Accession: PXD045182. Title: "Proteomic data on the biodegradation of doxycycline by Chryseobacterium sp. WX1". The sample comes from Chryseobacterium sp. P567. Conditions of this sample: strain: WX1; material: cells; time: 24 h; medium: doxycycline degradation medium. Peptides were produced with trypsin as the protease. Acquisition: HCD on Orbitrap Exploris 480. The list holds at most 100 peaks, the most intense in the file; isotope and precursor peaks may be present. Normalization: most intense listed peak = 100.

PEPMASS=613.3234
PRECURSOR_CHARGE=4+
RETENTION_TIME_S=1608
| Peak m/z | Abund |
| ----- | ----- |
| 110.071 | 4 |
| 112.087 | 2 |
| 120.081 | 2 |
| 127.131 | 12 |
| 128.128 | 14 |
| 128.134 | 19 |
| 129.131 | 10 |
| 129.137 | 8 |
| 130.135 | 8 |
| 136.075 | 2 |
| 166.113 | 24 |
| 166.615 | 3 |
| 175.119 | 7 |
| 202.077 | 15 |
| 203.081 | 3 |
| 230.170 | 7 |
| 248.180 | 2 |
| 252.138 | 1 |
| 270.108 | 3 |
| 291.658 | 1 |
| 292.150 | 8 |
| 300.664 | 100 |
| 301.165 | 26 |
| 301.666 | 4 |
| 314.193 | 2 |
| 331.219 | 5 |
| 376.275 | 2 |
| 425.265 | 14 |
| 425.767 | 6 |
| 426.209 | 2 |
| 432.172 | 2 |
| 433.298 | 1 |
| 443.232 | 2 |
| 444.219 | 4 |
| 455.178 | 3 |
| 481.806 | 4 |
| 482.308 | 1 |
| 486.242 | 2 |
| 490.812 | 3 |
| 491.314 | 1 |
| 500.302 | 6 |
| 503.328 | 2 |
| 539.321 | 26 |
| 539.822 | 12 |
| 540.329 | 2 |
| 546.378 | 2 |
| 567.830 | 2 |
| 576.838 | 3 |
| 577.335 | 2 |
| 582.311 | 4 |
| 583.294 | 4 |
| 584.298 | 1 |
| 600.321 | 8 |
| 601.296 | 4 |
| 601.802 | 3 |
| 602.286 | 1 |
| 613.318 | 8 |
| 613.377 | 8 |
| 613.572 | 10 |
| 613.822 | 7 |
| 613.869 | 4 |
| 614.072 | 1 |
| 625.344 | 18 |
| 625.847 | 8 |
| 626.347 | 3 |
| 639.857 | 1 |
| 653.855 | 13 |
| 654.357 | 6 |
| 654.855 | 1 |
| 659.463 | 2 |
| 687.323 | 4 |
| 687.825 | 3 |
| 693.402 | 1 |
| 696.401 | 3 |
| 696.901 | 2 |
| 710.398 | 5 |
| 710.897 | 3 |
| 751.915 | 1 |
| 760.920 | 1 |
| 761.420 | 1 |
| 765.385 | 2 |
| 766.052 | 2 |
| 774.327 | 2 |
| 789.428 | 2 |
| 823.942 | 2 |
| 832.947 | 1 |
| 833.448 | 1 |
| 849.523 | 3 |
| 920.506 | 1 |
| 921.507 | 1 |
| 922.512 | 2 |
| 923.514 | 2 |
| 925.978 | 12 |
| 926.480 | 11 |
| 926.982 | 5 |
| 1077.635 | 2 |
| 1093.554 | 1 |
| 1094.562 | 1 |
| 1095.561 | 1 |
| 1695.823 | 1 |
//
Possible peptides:
  (+229.16)-FK(+229.16)DLN(+0.98)GN(+0.98)GITGSADPGDRR: 0.99
PTMs: a TMT 6/10/11-plex tag on the N-terminus, a TMT 6/10/11-plex tag on K2, deamidation on N5 and deamidation on N7
Error: +1.7 ppm
Matched intensity: 83%
Bonds covered: 14 of 18
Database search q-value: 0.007
Residues whose order the peaks leave open: F1-D3, A13-D14, G16-D17
What each peak is: y1 at 175.119, y2 at 331.219, y2^2+ at 166.113, y4^2+ at 252.138, y5 at 600.321, y5^2+ at 300.664, y12^2+ at 601.296, y14^2+ at 687.323, b3 at 849.523, b3^2+ at 425.265, b4^2+ at 481.806, b5 at 1077.635, b5^2+ at 539.321, b6^2+ at 567.830, b7^2+ at 625.344, b8^2+ at 653.855, b9^2+ at 710.398, b10^2+ at 760.920, b11^2+ at 789.428, b12^2+ at 832.947, b14^2+ at 925.978, y2-17 at 314.193, y4-17 at 486.242, y5-18 at 582.311, y5-17 at 583.294, y5-18^2+ at 291.658, y5-17^2+ at 292.150, b10-18^2+ at 751.915, b12-18^2+ at 823.942, precursor^4+ at 613.318, internal DPG at 270.108, internal PGDR at 426.209, R-17 immonium at 112.087, F immonium at 120.081, tag ion at 230.170, tag reporter at 127.131, tag reporter at 128.128, tag reporter at 128.134, tag reporter at 129.131, tag reporter at 129.137, tag reporter at 130.135, y2^2+ M+1 at 166.615, y5^2+ M+1 at 301.165, y5^2+ M+2 at 301.666, b3^2+ M+1 at 425.767, b4^2+ M+1 at 482.308, b5^2+ M+1 at 539.822, y5-17 M+1 at 584.298, y12^2+ M+1 at 601.802, precursor^4+ M+1 at 613.572, precursor^4+ M+2 at 613.822, precursor^4+ M+3 at 614.072, b7^2+ M+1 at 625.847, b7^2+ M+2 at 626.347, b8^2+ M+1 at 654.357, b8^2+ M+2 at 654.855, y14^2+ M+1 at 687.825, b9^2+ M+1 at 710.897, b10^2+ M+1 at 761.420, b12^2+ M+1 at 833.448, b14^2+ M+1 at 926.480, b14^2+ M+2 at 926.982